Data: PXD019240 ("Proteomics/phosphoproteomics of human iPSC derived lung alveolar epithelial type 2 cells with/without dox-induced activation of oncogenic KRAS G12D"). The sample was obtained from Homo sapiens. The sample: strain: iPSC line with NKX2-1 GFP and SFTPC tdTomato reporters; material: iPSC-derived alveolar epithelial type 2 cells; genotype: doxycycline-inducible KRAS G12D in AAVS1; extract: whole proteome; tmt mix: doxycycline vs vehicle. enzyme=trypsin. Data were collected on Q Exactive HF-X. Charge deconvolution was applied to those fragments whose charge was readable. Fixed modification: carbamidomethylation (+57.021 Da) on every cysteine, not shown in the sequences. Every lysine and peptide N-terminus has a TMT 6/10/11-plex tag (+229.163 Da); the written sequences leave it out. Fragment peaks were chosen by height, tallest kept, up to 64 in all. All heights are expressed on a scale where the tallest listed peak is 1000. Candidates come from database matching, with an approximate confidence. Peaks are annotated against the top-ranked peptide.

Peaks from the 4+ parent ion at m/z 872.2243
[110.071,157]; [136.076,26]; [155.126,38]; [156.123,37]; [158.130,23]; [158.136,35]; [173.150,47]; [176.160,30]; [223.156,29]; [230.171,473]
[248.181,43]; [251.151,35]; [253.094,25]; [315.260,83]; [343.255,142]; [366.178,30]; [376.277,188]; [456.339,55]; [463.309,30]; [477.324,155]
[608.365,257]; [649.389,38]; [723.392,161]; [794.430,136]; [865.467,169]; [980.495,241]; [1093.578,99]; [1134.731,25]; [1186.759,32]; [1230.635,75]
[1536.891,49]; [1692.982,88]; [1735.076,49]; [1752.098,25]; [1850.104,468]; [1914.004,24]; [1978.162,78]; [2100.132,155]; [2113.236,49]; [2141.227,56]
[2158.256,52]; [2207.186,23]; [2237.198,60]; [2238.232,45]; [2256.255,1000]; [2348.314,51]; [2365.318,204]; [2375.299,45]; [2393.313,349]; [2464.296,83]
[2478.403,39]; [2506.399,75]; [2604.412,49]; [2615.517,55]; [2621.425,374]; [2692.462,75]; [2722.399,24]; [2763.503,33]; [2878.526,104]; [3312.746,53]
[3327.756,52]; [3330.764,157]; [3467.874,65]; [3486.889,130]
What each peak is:
mz,ion
376.28,y1 +K
477.32,y2 +T
608.37,y3 +M
723.39,y4 +D
794.43,y5 +A
865.47,y6 +A
980.50,y7 +D
1093.58,y8 +L
1230.64,y9 +H
343.26,b1 +I
456.34,b2 +I
1134.73,b6
1735.08,b9 +NKE
1850.10,b10 +D
1978.16,b11 +Q
2141.23,b12 +Y
2256.26,b13 +D
2393.31,b14 +H
2506.40,b15 +L
2621.43,b16 +D
2692.46,b17 +A
2763.50,b18 +A
2878.53,b19 +D
2238.23,b13-H2O
2375.30,b14-H2O
2604.41,b16-NH3
315.26,a1
2113.24,a12
2365.32,a14
2478.40,a15
223.16,int. HL-CO
251.15,int. HL
253.09,int. DH
366.18,int. DHL
110.07,Imm-H
136.08,Imm-Y
230.17,cleaved tag
Putative IDs:
#1 IISSFKNKEDQYDHLDAADMTK - high, 99%
Matched intensity: 79% | Backbone bonds with an ion: 16 of 21 | Protein match: Heat shock 70 kDa protein 4 (HSPA4, P34932) | Taxon: Homo sapiens | Residues the ladder does not order: S3-K6, N7-E9